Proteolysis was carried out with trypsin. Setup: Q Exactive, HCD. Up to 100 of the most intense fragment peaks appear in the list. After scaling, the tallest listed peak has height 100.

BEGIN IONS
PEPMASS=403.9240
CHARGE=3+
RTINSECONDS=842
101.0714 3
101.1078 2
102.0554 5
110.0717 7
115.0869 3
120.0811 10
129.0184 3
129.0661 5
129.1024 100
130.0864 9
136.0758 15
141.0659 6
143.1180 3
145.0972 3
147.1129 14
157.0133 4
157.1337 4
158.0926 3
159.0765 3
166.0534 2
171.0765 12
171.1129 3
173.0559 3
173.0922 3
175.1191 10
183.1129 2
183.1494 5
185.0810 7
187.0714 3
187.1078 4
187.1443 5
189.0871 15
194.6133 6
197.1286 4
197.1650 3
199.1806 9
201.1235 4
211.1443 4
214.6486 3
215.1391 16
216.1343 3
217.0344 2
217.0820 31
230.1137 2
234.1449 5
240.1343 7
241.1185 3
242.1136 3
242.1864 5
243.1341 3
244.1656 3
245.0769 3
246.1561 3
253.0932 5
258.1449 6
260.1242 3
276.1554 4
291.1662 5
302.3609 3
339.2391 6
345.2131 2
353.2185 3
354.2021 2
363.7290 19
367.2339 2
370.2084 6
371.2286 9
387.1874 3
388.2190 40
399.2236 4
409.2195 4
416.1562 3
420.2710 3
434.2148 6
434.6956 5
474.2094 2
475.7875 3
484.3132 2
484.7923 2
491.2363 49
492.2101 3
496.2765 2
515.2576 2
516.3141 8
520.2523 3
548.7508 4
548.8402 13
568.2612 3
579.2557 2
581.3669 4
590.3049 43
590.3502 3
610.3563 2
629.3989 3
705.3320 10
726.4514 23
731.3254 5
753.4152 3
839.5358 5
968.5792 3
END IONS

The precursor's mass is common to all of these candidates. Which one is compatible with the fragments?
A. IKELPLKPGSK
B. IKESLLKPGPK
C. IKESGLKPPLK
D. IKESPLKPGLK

A fits best. Count the b and y ions that match: 18 for A, 9 for B, 10 for C and 9 for D.

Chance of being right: 99%
Fragment assignments:
101.11,immonium K
102.06,immonium E
129.10,y1-H2O
130.09,y1-NH3
147.11,y1
194.61,y4 2+
216.13,y2-H2O
234.14,y2
242.11,PGS internal
242.19,b2
291.17,y3
339.24,PLK internal
353.22,b3-H2O
354.20,b3-NH3
363.73,y7 2+
370.21,y4-H2O
371.23,b3
388.22,y4
420.27,y8 2+
475.79,y9-H2O 2+
484.31,b4
484.79,y9 2+
516.31,y5
548.84,y10 2+
581.37,b5
629.40,y6
726.45,y7
839.54,y8
968.58,y9